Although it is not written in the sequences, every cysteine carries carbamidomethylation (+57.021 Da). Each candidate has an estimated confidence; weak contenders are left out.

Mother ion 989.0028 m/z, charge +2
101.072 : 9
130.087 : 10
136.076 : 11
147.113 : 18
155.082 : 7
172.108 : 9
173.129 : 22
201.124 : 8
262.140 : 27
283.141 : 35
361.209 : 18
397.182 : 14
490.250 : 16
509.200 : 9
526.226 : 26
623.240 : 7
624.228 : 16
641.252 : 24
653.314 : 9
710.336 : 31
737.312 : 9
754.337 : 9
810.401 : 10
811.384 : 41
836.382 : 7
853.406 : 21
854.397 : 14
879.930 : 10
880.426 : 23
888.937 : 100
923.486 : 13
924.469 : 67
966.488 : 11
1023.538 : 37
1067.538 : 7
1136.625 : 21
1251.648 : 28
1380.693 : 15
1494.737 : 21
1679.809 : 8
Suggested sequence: SLPGQNEDLVLTGYQ(+0.98)VDK
Reliability: 90%
Elemental formula: C86H137N21O32 | Calculated monoisotopic mass: 1975.9739 Da | Precursor mass error: +8.7 ppm | Matched intensity: 82% | Protein match: Cystatin-A (CSTA, P01040) | Residues: 72-89 | Precursor neutral mass: 1975.991 Da
What each peak is: 101.072 [Q immonium], 130.087 [y1-NH3], 136.076 [Y immonium], 147.113 [y1], 155.082 [PG internal], 173.129 [a2], 201.124 [b2], 262.140 [y2], 283.141 [PGQ internal], 361.209 [y3], 397.182 [PGQN internal], 490.250 [y4], 526.226 [PGQNE internal], 641.252 [PGQNED internal], 653.314 [y5], 710.336 [y6], 811.384 [y7], 879.930 [y16-H2O^2], 880.426 [y16-NH3^2], 888.937 [y16^2], 924.469 [y8], 1023.538 [y9], 1136.625 [y10], 1251.648 [y11], 1380.693 [y12], 1494.737 [y13], 1679.809 [y15]

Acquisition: Source organism: Homo sapiens. Experimental condition: material: stimulated saliva; extract: LysC and trypsin digest; method: nano-LC C18 reversed phase, Q Exactive HF, top12 DDA HCD. Digestion of the proteins employed trypsin. The method of fragmentation was HCD.